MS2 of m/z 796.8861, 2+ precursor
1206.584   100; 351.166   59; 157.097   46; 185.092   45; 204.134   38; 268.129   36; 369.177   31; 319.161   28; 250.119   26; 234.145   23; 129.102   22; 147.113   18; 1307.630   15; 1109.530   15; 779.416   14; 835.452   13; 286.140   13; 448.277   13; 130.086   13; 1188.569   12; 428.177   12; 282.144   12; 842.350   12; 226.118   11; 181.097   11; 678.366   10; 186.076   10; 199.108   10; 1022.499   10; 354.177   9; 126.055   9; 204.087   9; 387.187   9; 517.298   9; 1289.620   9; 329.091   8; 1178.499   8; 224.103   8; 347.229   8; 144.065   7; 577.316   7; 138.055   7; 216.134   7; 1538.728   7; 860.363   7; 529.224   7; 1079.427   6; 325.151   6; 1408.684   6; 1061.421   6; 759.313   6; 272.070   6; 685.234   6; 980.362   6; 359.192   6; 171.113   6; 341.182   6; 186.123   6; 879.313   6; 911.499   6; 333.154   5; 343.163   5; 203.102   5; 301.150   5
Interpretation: SPTTPSNETTETLSK (prob. 0.99)
Modifications: none; Error: -0.0 ppm; Share of listed intensity explained: 59%; Bond coverage: 12 of 14; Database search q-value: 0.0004
Marked peaks:
y1: 147.113
y2: 234.145
y3: 347.229
y4: 448.277
y5: 577.316
y6: 678.366
y7: 779.416
y9: 1022.499
y10: 1109.530
y11: 1206.584
y12: 1307.630
y13: 1408.684
b2: 185.092
b3: 286.140
b4: 387.187
y1-H2O: 129.102
y1-NH3: 130.086
y2-H2O: 216.134
y11-H2O: 1188.569
y12-H2O: 1289.620
b3-H2O: 268.129
b4-H2O: 369.177
a2: 157.097
a4: 359.192
internal-PT-CO: 171.113
internal-PT-H2O: 181.097
internal-PT: 199.108
internal-TT: 203.102
internal-PSNE: 428.177
internal-PSNET: 529.224

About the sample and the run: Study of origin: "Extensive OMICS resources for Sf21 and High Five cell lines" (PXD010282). The study's record names Spodoptera frugiperda and Trichoplusia ni. enzyme=trypsin. Fragments with a clear isotope pattern were recalculated as singly charged ions.